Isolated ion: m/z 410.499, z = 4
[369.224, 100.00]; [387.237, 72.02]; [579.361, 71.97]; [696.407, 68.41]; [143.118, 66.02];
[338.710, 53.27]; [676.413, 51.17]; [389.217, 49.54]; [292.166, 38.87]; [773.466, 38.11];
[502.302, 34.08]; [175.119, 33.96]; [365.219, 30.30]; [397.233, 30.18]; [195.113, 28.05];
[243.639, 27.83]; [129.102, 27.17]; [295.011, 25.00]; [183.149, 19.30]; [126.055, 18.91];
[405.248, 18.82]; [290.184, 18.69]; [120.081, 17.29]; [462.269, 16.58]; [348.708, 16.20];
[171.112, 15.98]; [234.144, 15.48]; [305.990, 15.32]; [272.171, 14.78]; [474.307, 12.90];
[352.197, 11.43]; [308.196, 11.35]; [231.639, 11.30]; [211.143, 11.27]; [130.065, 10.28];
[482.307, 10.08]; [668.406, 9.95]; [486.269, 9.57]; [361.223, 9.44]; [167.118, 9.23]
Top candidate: GLPPPPPPLPPPLPPR [99%]
Modifications: none; Monoisotopic mass: 1637.9657 Da; Bonds covered: 10 of 15; Protein's organism: Homo sapiens; Neutral mass: 1637.967 Da; Order not fixed by the main ion series: G1-L2, P6-L9
What each peak is: 175.119: y1 | 272.171: y2 | 369.224: y3 | 482.307: y4 | 579.361: y5 | 290.184: y5^2 | 676.413: y6 | 338.710: y6^2 | 773.466: y7 | 387.237: y7^2 | 171.112: b2 | 365.219: b4 | 462.269: b5 | 352.197: y3-NH3 | 143.118: a2 | 167.118: int(PP-CO) | 183.149: int(LP-CO) | 195.113: int(PP) | 211.143: int(LP) | 292.166: int(PPP) | 308.196: int(LPP) | 389.217: int(PPPP) | 405.248: int(LPPP) | 486.269: int(PPPPP) | 502.302: int(PPPPL)

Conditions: Sample species: Homo sapiens. enzyme=trypsin. Fragmentation: HCD.